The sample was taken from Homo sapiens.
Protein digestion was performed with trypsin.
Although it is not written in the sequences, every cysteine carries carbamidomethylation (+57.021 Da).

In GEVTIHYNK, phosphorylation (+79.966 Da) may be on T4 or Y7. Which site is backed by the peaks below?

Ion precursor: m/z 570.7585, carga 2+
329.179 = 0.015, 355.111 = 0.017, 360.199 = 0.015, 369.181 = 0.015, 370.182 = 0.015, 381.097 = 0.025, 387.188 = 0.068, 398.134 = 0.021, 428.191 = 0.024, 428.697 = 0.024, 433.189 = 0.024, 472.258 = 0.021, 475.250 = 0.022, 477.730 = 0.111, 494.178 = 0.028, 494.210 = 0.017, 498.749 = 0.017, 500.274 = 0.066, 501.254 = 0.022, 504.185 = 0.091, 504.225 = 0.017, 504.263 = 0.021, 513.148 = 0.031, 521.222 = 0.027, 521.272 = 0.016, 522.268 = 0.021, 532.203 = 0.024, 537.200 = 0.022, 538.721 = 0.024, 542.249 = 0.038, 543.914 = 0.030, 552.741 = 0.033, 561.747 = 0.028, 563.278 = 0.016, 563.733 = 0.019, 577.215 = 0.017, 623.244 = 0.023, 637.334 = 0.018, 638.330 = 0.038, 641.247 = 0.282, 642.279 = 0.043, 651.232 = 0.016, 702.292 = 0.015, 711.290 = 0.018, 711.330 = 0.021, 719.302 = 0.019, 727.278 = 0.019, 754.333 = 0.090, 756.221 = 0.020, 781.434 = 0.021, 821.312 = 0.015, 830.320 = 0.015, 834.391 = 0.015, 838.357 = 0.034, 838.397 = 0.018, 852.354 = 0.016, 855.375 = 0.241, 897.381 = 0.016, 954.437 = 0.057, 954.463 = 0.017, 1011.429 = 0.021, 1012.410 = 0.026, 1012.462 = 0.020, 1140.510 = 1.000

Ion(s) y3 at 504.185, y4 at 641.247 and y5 at 754.333: match for Y7, no match for T4. The answer is Y7, corresponding to GEVTIHY(+79.97)NK.

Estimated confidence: firm, 99%
Peak annotations:
b4-H2O: 369.181
b4: 387.188
y6(2+): 428.191
y6(2+) 13C: 428.697
y7(2+): 477.730
internal IHY(+79.97): 494.178
b5: 500.274
y3: 504.185
y8(2+): 542.249
p-H2O(2+): 561.747
b6: 637.334
y4: 641.247
y5: 754.333
y6-NH3: 838.357
y6: 855.375
y7: 954.437
p: 1140.510